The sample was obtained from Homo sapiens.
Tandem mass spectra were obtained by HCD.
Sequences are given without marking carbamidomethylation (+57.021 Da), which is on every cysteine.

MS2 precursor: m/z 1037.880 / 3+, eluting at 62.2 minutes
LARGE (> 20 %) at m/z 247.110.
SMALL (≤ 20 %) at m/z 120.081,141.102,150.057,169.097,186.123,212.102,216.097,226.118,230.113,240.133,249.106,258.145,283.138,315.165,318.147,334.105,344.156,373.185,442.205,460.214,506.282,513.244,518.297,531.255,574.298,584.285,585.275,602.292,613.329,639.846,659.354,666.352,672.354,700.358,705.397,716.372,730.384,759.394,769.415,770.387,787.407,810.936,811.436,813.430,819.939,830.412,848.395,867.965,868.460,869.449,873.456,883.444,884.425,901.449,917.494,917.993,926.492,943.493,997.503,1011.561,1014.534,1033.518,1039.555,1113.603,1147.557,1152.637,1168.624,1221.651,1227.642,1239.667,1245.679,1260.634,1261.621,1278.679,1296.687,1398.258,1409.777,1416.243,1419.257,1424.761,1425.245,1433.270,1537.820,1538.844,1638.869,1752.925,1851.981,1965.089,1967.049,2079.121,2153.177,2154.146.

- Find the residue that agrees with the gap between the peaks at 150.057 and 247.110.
  The residue mass of proline (P) is 97.053, which matches the gap of 97.053.

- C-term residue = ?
  The residue is methionine (M).

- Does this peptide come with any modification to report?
  No, there is none to report.

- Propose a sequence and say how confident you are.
    GSLFLVDHGILSGIQTNVINGKPQFSAAPM 99%

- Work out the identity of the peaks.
  imm. F at 120.081, int AP-CO at 141.102, y1 at 150.057, int AP at 169.097, int GK at 186.123, int QT-H2O at 212.102, int TN at 216.097, int PQ at 226.118, int QT at 230.113, b3-H2O at 240.133, y2 at 247.110, b3 at 258.145, int TNV at 315.165, y3 at 318.147, int QTN at 344.156, int PQF at 373.185, int PQFS at 460.214, b5 at 518.297, int PQFSA at 531.255, int PQFSAA at 602.292, b13-H2O^2+ at 639.846, b14^2+ at 705.397, b15^2+ at 769.415, b16-H2O^2+ at 810.936, b16-NH3^2+ at 811.436, b16^2+ at 819.939, y8 at 848.395, b17-H2O^2+ at 867.965, b17-NH3^2+ at 868.460, b8 at 869.449, b18-H2O^2+ at 917.494, b18-NH3^2+ at 917.993, b18^2+ at 926.492, a10 at 1011.561, y10 at 1033.518, b10 at 1039.555, y11 at 1147.557, b11 at 1152.637, b12-H2O at 1221.651, b12 at 1239.667, y12 at 1260.634, b13-H2O at 1278.679, b13 at 1296.687, b14 at 1409.777, b28-NH3^2+ at 1424.761, b28^2+ at 1433.270, b15 at 1537.820, b16 at 1638.869, b17 at 1752.925, b18 at 1851.981, b19 at 1965.089, b20 at 2079.121